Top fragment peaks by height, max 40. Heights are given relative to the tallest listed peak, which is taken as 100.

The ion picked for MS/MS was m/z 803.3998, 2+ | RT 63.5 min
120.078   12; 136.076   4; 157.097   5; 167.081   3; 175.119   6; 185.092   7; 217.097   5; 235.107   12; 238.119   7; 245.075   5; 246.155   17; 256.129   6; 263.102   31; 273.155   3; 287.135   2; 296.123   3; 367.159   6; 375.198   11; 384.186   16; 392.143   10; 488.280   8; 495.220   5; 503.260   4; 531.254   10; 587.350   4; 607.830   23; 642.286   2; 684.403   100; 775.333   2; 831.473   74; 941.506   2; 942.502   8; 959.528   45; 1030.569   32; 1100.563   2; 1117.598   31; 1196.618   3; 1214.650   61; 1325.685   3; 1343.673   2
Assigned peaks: {"y1": 175.119, "y2": 246.155, "y3": 375.198, "y4": 488.280, "y5": 587.350, "y6": 684.403, "y7": 831.473, "y8": 959.528, "y9": 1030.569, "y10": 1117.598, "y11": 1214.650, "y11^2": 607.830, "b2": 263.102, "b3": 392.143, "y8-NH3": 942.502, "y10-NH3": 1100.563, "y12-H2O": 1325.685, "a2": 235.107, "internal PS-CO": 157.097, "internal PS-H2O": 167.081, "internal PS": 185.092, "internal PSA-H2O": 238.119, "internal DE": 245.075, "internal PSA": 256.129, "internal SAQ": 287.135, "internal PSAQ": 384.186, "internal PSAQF": 531.254}
Rank 1: FDEPSAQFPVIEAR
Certainty: near certain
Formula: C73H108N18O23 | Monoisotopic mass: 1604.7835 Da | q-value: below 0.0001 | From protein: Uncharacterized protein (SMACR_07974, A0A8S8ZUF5)

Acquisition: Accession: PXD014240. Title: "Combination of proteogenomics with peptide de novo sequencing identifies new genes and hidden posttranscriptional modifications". The sample originates from Sordaria macrospora. Sample details: strain: R19027 (wild type); genotype: wild type; genome: PRJNA391581; material: mycelium; time: 7 days; medium: BMM liquid medium; method: trypsin digestion, pH 8. The protease used was trypsin.